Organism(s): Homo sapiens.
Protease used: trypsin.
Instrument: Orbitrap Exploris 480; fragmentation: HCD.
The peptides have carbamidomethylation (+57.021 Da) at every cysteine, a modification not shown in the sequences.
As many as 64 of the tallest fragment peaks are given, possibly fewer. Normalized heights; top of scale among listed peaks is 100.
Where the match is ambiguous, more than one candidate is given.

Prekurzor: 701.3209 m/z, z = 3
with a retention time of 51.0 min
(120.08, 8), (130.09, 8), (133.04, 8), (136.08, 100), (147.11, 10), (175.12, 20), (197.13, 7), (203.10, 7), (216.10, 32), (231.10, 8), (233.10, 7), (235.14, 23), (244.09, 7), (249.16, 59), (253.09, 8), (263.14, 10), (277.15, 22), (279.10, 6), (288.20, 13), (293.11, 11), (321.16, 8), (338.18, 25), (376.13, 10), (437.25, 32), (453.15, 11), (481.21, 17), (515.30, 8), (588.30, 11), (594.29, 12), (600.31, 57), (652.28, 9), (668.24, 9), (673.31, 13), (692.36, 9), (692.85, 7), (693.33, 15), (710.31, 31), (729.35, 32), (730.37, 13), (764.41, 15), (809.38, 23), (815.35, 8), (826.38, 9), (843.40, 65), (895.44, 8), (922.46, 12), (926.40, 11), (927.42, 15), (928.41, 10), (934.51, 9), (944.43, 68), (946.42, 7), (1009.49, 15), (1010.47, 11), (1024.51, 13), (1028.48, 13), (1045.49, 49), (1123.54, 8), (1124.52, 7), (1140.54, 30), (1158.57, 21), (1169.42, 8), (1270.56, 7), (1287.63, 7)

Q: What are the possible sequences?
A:
  LYSQCYELTTNEYVYR (99%)

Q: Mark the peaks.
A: immonium C(cam) (133.04), immonium Y (136.08), y1 (175.12), internal-TT (203.10), internal-SQ (216.10), internal-YV-CO (235.14), internal-NE (244.09), a2 (249.16), internal-YV (263.14), b2 (277.15), internal-YE (293.11), y2-NH3 (321.16), y2 (338.18), internal-SQC (376.13), y3 (437.25), y4 (600.31), b5 (652.28), y5 (729.35), b6 (815.35), y6-NH3 (826.38), y6 (843.40), y7-NH3 (927.42), y7 (944.43), y8-NH3 (1028.48), y8 (1045.49), y9 (1158.57), y10 (1287.63)

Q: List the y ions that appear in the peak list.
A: y1, y2, y3, y4, y5, y6, y7, y8, y9 and y10.

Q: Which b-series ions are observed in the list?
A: b2, b5 and b6.

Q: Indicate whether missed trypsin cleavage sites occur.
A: Count: 0.